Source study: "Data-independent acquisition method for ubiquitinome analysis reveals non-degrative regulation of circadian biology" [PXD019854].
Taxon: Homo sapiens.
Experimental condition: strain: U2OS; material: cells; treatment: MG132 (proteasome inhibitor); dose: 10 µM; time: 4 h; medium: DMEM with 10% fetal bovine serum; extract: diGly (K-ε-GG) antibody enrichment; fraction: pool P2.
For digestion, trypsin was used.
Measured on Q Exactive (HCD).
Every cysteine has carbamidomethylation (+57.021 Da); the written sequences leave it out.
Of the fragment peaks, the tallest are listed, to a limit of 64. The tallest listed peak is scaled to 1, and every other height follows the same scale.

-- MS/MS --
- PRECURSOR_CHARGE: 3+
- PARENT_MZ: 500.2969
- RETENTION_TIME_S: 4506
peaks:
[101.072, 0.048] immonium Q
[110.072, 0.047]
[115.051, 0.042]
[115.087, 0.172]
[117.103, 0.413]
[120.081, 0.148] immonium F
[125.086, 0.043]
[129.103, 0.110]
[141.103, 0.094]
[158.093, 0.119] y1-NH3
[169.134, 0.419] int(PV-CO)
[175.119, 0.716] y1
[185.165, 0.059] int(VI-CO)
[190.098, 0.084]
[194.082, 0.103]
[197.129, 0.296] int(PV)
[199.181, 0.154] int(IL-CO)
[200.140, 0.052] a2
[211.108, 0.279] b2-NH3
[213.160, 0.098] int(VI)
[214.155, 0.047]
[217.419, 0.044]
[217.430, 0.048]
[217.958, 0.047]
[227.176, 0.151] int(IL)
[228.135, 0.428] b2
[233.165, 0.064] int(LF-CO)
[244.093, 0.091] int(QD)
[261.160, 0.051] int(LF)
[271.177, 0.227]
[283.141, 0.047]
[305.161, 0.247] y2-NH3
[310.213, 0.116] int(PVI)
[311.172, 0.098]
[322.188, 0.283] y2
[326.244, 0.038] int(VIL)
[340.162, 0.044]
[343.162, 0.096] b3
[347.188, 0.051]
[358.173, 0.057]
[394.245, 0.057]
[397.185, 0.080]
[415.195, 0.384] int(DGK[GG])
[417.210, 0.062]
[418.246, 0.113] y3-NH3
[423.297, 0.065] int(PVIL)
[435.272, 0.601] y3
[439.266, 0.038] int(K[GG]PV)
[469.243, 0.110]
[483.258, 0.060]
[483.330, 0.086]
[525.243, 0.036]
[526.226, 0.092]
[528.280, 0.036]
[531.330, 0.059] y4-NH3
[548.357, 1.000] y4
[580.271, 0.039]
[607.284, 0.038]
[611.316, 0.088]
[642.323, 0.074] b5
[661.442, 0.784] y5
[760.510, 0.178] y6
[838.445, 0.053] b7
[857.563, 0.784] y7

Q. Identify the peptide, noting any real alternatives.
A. VQDGK[GG]PVILLFR
Match confidence: 99%
Other candidates: none

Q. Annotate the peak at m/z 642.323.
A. At m/z 642.323: b5, corresponding to the first 5 residues (VQDGK), charge 1+.

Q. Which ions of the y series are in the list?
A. y1, y2, y3, y4, y5, y6 and y7.